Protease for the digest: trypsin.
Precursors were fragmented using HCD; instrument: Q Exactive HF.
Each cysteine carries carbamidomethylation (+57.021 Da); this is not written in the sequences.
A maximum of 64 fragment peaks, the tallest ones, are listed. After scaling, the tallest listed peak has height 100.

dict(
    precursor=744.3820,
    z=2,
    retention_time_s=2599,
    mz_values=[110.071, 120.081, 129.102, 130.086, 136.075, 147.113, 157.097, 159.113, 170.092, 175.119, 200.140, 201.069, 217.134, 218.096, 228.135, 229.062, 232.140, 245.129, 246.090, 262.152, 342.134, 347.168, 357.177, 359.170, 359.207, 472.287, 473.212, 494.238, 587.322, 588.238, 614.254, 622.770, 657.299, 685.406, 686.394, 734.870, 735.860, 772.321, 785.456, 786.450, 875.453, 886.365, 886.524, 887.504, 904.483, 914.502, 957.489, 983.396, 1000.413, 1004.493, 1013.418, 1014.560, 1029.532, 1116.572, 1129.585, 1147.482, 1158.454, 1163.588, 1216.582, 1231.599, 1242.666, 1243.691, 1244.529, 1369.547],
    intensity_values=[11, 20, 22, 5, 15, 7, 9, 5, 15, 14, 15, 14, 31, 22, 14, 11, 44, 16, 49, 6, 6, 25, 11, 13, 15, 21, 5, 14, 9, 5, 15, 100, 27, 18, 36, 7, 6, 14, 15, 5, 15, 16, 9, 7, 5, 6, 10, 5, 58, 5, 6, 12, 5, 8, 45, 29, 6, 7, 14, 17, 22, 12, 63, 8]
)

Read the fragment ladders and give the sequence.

The precursor is at m/z 744.3820, its charge is 2+, and its neutral mass is 1486.749 Da.

y ladder as read from the C-terminus, with water plus a proton (19.018) as the base:
y1 175.119: +156.101 = R
y2 262.152: +87.033 = S
y3 359.207: +97.055 = P
y4 472.287: +113.080 = L/I
y5 587.322: +115.035 = D
y6 686.394: +99.072 = V
y7 785.456: +99.062 = V
y9 1014.560: +229.104 = a gap consistent with Q + T
y10 1129.585: +115.025 = D
y11 1242.666: +113.081 = L/I
From the end of the y ladder to the whole peptide (MH+): 245.09 = a gap consistent with M + N

b ions read from the N-terminal end; the starting point is a proton (1.007):
b2 246.090: +245.083 = a gap consistent with M + N
b3 359.170: +113.080 = L/I

The steps fix {245.083}LD{229.104}VVDLPSR, where a mass stands for residues that they leave open. I and L are not distinguished.

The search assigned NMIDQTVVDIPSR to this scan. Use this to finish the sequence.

Gap 245.083 -> NM (245.083)
Gap 229.104 -> QT (229.106)
Whole peptide: calculated 1486.745 Da, measured 1486.749.

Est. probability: 99%
What each peak is:
175.119: y1
218.096: a2
229.062: b2-NH3
246.090: b2
262.152: y2
357.177: IDQ internal
359.170: b3
359.207: y3
472.287: y4
587.322: y5
686.394: y6
735.860: p-NH3²⁺
785.456: y7
1014.560: y9
1129.585: y10
1242.666: y11